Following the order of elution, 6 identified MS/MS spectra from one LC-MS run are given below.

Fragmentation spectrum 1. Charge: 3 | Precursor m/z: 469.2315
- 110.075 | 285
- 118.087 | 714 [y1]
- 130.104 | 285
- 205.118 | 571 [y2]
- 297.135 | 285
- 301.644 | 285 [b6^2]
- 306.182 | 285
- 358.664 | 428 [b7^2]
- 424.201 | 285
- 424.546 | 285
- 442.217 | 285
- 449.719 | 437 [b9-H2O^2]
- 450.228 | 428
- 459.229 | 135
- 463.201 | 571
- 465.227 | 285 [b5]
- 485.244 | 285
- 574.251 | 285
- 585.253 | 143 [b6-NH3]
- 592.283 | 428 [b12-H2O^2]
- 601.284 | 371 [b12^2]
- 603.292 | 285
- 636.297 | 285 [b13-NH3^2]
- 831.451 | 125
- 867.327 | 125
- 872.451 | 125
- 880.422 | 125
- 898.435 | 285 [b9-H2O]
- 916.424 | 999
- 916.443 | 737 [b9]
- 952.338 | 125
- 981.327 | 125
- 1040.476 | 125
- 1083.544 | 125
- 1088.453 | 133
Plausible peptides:
1) HGVGNHNVTPSTSV, 0.90

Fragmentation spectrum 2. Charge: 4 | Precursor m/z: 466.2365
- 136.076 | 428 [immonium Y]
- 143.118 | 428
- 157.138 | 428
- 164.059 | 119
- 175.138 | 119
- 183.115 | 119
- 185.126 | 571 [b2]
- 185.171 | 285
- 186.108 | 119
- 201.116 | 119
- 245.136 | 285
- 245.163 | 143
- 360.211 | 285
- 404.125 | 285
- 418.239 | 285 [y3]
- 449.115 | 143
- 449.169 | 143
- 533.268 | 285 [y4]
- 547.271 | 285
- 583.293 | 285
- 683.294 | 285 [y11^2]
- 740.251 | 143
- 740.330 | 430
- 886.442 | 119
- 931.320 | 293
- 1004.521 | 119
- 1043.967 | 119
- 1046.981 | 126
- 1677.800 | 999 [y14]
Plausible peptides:
1) ALALKPDYEEAQDDRK, 0.90

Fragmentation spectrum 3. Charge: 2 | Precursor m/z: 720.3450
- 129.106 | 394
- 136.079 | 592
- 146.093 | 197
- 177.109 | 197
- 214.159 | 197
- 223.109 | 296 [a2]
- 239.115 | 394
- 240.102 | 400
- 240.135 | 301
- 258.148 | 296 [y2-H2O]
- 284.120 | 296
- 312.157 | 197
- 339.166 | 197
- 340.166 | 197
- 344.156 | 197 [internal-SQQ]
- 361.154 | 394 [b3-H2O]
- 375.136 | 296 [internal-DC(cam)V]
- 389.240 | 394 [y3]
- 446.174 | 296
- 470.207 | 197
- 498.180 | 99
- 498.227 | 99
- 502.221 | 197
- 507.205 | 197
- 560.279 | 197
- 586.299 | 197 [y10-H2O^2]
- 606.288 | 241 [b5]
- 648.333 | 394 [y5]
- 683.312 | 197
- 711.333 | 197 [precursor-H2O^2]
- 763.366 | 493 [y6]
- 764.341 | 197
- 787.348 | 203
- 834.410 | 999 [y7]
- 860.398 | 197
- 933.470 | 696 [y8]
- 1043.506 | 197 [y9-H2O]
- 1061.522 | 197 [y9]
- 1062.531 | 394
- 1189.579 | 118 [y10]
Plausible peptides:
1) YSQQVADC(cam)VLEK, 0.99

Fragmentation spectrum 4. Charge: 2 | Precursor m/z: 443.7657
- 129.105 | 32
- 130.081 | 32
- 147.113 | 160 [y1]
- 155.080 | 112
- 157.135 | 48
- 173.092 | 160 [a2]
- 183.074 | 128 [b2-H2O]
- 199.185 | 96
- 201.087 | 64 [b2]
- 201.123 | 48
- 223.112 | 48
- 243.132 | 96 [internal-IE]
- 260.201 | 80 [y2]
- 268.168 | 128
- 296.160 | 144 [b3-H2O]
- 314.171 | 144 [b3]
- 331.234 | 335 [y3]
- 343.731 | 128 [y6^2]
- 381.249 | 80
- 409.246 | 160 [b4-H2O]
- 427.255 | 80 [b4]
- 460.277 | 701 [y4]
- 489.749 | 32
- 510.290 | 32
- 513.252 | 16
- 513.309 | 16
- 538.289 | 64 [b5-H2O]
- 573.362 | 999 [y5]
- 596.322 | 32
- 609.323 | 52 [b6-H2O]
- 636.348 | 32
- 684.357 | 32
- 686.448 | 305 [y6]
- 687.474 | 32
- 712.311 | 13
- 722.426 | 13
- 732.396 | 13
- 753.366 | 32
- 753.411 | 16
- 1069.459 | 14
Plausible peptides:
1) EAIIEAIK, 0.99

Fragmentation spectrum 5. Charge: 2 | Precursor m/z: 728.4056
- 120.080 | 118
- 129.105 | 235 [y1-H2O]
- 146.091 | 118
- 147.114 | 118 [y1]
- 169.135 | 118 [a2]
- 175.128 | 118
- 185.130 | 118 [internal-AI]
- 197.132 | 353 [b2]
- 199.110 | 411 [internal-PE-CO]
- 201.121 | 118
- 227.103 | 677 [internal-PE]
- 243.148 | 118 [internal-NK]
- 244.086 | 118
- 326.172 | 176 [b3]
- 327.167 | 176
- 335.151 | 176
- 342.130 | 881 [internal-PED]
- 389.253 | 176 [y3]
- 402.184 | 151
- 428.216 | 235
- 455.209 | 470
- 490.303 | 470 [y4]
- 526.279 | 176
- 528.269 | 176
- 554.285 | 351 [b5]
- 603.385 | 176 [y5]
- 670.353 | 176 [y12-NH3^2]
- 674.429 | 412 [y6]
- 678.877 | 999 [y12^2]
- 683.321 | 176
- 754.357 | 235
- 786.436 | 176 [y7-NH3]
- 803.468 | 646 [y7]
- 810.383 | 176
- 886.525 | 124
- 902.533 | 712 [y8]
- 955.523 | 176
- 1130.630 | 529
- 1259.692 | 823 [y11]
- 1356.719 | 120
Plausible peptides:
1) VPEDLVEAITNKK, 0.99

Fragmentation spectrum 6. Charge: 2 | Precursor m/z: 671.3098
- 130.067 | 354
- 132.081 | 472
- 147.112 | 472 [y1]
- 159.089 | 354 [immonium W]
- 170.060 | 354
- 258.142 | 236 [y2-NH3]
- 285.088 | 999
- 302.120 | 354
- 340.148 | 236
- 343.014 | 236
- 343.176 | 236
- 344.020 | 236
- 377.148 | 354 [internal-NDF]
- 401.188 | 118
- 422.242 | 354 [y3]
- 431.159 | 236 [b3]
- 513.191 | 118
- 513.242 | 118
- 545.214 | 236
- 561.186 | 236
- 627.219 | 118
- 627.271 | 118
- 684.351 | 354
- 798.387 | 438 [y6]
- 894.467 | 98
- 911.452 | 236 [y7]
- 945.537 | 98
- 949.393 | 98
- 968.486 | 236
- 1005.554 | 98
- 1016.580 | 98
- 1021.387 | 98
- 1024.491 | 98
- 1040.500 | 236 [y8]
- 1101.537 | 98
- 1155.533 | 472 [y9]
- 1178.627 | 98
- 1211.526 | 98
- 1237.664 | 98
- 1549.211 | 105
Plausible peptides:
1) WDELNDFFQK, 0.99

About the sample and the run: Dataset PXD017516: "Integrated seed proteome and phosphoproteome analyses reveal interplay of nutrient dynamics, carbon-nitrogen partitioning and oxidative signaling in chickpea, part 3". This one is from Cicer arietinum. Phosphoproteome study of chickpea seeds across three sequential developmental phases (nutrient synthesis, accumulation and utilization), spanning the photoheterotrophic developing seed to mature and germinating seeds. TiO2-enriched phosphopeptides from each phase were analysed in triplicate. Sample conditions: material: seed; extract: TiO2 phosphopeptide enrichment. Digestion: trypsin. Analysis was carried out on TripleTOF 6600.